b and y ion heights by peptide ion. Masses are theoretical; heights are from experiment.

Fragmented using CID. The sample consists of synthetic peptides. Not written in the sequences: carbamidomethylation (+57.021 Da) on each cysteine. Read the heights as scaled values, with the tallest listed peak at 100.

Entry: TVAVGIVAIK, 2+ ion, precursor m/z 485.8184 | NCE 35
201.123	32	b2+
260.197	1	y2+
272.160	13	b3+
331.234	3	y3+
371.229	14	b4+
385.760	3	y8++
428.250	1	b5+
430.302	3	y4+
541.334	2	b6+
543.386	3	y5+
600.408	34	y6+
640.403	1	b7+
699.476	15	y7+
711.440	1	b8+
770.513	100	y8+
824.524	2	b9+

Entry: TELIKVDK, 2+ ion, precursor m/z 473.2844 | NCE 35
147.113	5	y1+
231.098	52	b2+
245.155	1	y4++
262.140	5	y2+
342.718	5	b6++
344.182	22	b3+
358.239	24	y6++
361.208	10	y3+
400.232	1	b7++
422.761	10	y7++
457.266	8	b4+
489.303	21	y4+
585.361	3	b5+
602.387	37	y5+
684.429	6	b6+
715.471	100	y6+
799.456	18	b7+
844.514	2	y7+

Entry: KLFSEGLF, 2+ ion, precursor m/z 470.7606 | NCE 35
166.086	40	y1+
242.186	7	b2+
279.170	3	y2+
336.192	6	y3+
388.221	7	b7++
389.255	23	b3+
465.234	2	y4+
552.266	14	y5+
605.329	10	b5+
662.351	6	b6+
699.335	9	y6+
775.435	100	b7+

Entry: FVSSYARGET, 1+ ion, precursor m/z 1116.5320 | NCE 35
462.231	2	y4+
533.268	3	y5+
584.271	2	b5+
655.309	3	b6+
696.331	4	y6+
783.363	15	y7+
811.410	51	b7+
868.431	8	b8+
870.395	6	y8+
969.464	34	y9+
997.474	100	b9+

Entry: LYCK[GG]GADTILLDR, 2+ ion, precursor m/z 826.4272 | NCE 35
277.155	3	b2+
290.146	8	y2+
403.230	29	y3+
404.195	3	b6++
437.185	10	b3+
516.314	39	y4+
608.338	3	y10++
625.316	1	b10++
629.398	11	y5+
679.323	58	b4+
688.354	100	y11++
730.446	29	y6+
736.345	6	b5+
769.885	37	y12++
807.382	10	b6+
845.473	22	y7+
916.510	14	y8+
922.409	12	b7+
973.531	92	y9+
1023.456	5	b8+
1136.541	20	b9+
1215.669	23	y10+
1249.625	14	b10+
1362.709	13	b11+
1375.700	7	y11+
1477.736	7	b12+

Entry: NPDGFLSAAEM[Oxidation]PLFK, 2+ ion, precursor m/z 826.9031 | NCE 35
294.181	9	y2+
327.130	2	b3+
384.151	3	b4+
407.265	3	y3+
461.739	1	y8++
504.318	74	y4+
505.255	17	y9++
531.220	16	b5+
561.797	2	y10++
635.331	2	y11++
644.304	42	b6+
651.353	37	y5+
663.842	1	y12++
721.355	5	y13++
731.336	22	b7+
769.882	37	y14++
780.396	46	y6+
802.373	24	b8+
851.433	71	y7+
873.410	19	b9+
922.470	56	y8+
1002.453	20	b10+
1009.502	100	y9+
1122.586	51	y10+
1149.488	45	b11+
1269.655	8	y11+
1326.676	30	y12+
1359.625	8	b13+
1441.703	5	y13+
1506.693	16	b14+

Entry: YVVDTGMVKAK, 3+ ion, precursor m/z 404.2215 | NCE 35
263.139	11	b2+
346.245	1	y3+
367.715	8	y7++
425.229	4	y8++
445.313	1	y4+
474.763	100	y9++
477.234	2	b4+
524.297	11	y10++

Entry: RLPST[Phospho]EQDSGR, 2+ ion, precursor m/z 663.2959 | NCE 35
232.140	3	y2+
270.192	35	b2+
319.172	100	y3+
367.245	1	b3+
434.199	8	y4+
454.277	5	b4+
528.703	2	y9++
562.258	24	y5+
576.240	1	b10++
585.245	4	y10++
635.291	5	b5+
691.301	85	y6+
764.334	7	b6+
872.315	3	y7+
892.392	13	b7+
959.347	5	y8+
1007.419	57	b8+
1056.399	53	y9+
1151.473	2	b10+
1169.483	4	y10+

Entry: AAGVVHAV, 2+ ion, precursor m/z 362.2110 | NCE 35
143.081	28	b2+
200.103	4	b3+
291.174	4	y6++
299.171	33	b4+
303.672	1	b7++
326.182	9	y3+
398.240	3	b5+
425.251	60	y4+
524.319	4	y5+
535.299	1	b6+
581.341	100	y6+
606.336	2	b7+
652.378	3	y7+

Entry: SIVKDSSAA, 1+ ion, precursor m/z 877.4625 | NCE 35
300.192	3	b3+
428.287	4	b4+
543.314	27	b5+
578.278	36	y6+
630.346	22	b6+
677.346	43	y7+
717.378	33	b7+
788.415	100	b8+